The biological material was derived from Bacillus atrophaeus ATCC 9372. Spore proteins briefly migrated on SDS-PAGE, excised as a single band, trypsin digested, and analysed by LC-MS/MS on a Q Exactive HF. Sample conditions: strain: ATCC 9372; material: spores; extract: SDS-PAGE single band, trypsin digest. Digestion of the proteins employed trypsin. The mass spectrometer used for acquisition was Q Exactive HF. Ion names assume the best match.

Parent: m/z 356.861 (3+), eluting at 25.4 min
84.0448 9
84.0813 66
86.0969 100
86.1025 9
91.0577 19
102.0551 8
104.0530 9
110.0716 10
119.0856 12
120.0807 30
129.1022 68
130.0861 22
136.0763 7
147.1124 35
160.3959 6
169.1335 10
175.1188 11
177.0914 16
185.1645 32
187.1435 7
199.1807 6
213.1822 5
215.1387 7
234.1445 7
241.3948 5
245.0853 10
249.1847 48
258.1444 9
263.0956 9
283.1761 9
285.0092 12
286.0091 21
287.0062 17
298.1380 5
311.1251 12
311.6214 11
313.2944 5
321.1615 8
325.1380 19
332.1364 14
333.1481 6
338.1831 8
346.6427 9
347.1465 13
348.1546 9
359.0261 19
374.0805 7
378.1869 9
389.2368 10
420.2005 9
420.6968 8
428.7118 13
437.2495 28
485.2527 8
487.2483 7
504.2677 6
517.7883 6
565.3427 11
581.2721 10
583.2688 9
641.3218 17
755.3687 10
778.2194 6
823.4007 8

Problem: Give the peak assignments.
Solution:
147.11 y1+ +K
389.24 y3+ +LE
504.27 y4+ +D
641.32 y5+ +H
321.16 y5++
755.37 y6+ +N
378.19 y6++
428.71 y7++ +T
485.25 y8++ +L
129.10 y1-H2O+
130.09 y1-NH3+
258.14 y2-H2O+
487.25 y4-NH3+
420.20 y7-NH3++
185.16 a2+
84.04 Imm-E-H2O
84.08 Imm-K-NH3
86.10 Imm-L/I
102.06 Imm-E
110.07 Imm-H

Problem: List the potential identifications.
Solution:
#1 VLTNHDLEK [confident, 99%]

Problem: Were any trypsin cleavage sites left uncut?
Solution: The peptide contains none.

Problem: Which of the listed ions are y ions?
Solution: y1, y3, y4, y5, y6, y7 and y8.

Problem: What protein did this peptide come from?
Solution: Beta-ketoacyl-[acyl-carrier-protein] synthase III (fabH, A0ABM5LV42), residues 16 to 24.